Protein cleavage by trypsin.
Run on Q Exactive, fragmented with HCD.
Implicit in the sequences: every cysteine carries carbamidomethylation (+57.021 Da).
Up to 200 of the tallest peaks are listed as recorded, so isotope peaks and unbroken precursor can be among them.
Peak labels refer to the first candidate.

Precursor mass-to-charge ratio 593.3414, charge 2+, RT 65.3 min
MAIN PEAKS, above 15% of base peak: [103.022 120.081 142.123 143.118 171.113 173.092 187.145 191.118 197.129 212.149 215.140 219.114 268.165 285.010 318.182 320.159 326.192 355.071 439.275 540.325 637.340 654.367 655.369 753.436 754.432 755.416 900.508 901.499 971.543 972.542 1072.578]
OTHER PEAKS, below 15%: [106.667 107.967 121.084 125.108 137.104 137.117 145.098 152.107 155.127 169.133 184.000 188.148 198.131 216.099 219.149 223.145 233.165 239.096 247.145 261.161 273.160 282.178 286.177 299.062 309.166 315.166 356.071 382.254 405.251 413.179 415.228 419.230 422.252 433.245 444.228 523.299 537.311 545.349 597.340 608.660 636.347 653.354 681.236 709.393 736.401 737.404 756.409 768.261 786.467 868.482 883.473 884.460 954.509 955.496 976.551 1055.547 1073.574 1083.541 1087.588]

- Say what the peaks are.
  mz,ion
155.127,y1+
212.149,y2+
326.192,y3+
439.275,y4+
540.325,y5+
654.367,y6+
753.436,y7+
900.508,y8+
971.543,y9+
215.140,b2+
286.177,b3+
433.245,b4+
137.117,y1-H2O+
309.166,y3-NH3+
422.252,y4-NH3+
523.299,y5-NH3+
637.340,y6-NH3+
883.473,y8-NH3+
954.509,y9-NH3+
197.129,b2-H2O+
268.165,b3-H2O+
187.145,a2+
405.251,a4+
145.098,internal TA-CO
173.092,internal TA
191.118,internal AF-CO
216.099,internal NT
219.114,internal AF
219.149,internal FV-CO
247.145,internal FV
315.166,internal VNT
318.182,internal AFV
320.159,internal TAF
419.230,internal TAFV
120.081,imm. F
121.084,imm. F iso1
188.148,a2+ iso1
198.131,b2-H2O+ iso1
655.369,y6+ iso1
972.542,y9+ iso1

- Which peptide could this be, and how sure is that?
  - LTAFVNTLNGK[+8.0142] (confident, 99%)

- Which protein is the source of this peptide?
  Putative PIP5K1A and PSMD4-like protein (PIPSL, A2A3N6), residues 638 to 648 (shared; other genes: 1).

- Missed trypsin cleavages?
  No.

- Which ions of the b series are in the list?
  b2, b3 and b4.

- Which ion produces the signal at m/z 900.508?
  m/z 900.508 is identified as y8+, representing the last 8 residues (FVNTLNGK), charge 1+.